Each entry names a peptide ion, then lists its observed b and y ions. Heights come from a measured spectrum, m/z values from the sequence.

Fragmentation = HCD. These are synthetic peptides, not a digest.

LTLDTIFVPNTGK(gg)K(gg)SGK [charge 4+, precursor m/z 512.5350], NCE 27
215.139: 3.0 b2
291.166: 2.0 y3
382.207: 5.0 y9+++
443.250: 3.0 b4
467.259: 1.0 y7++
524.281: 2.0 y8++
533.304: 1.0 y4
544.298: 11.0 b5
572.807: 100.0 y9++
622.341: 10.0 y10++
657.382: 4.0 b6
695.875: 9.0 y11++
804.450: 3.0 b7
832.464: 2.0 y6
933.511: 3.0 y7
1047.554: 2.0 y8
1144.607: 5.0 y9

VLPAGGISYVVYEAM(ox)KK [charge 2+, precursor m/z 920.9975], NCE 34
147.113: 26.0 y1
213.160: 21.0 b2
275.208: 10.0 y2
493.280: 15.0 y4
495.293: 10.0 b6
622.323: 17.0 y5
730.876: 13.0 y13++
785.386: 45.0 y6
814.921: 100.0 y15++
884.455: 41.0 y7
983.523: 21.0 y8
1146.586: 13.0 y9
1233.618: 60.0 y10
1346.702: 11.0 y11
1460.745: 31.0 y13
1531.782: 12.0 y14
1628.835: 21.0 y15

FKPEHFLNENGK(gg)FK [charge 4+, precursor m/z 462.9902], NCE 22
147.113: 21.0 y1
268.663: 10.0 y3++
276.171: 67.0 b2
294.181: 81.0 y2
297.174: 21.0 y4++
320.166: 14.0 b5++
354.195: 12.0 y5++
381.526: 7.0 b9+++
393.700: 9.0 b6++
419.540: 4.0 b10+++
438.547: 6.0 b11+++
475.738: 6.0 y7++
507.264: 64.0 b8++
519.260: 46.0 b12+++
525.263: 75.0 y12+++
567.962: 8.0 y13+++
568.283: 14.0 b13+++
571.785: 100.0 b9++
593.341: 90.0 y4
605.814: 12.0 y9++
628.807: 18.0 b10++
639.325: 9.0 b5
657.317: 19.0 b11++
707.383: 25.0 y5
836.426: 6.0 y6
950.469: 6.0 y7

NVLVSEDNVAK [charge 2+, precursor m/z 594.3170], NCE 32
147.113: 4.0 y1
214.119: 100.0 b2
218.150: 9.0 y2
317.218: 5.0 y3
327.203: 52.0 b3
426.271: 3.0 b4
431.261: 15.0 y4
546.288: 10.0 y5
675.331: 10.0 y6
757.373: 6.0 b7
762.363: 79.0 y7
861.431: 66.0 y8
871.416: 1.0 b8
974.515: 78.0 y9

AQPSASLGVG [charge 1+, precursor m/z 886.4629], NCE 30
200.103: 38.0 b2
297.156: 7.0 b3
384.188: 7.0 b4
432.245: 6.0 y5
455.225: 19.0 b5
542.257: 18.0 b6
655.341: 24.0 b7
687.367: 100.0 y8
712.362: 20.0 b8
811.431: 15.0 b9

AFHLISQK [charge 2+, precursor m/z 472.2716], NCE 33
147.113: 42.0 y1
219.113: 5.0 b2
275.171: 8.0 y2
356.172: 80.0 b3
362.203: 42.0 y3
363.219: 100.0 y6++
436.753: 13.0 y7++
469.256: 38.0 b4
475.287: 40.0 y4
582.340: 15.0 b5
588.372: 52.0 y5
669.372: 6.0 b6
725.430: 33.0 y6
872.499: 2.0 y7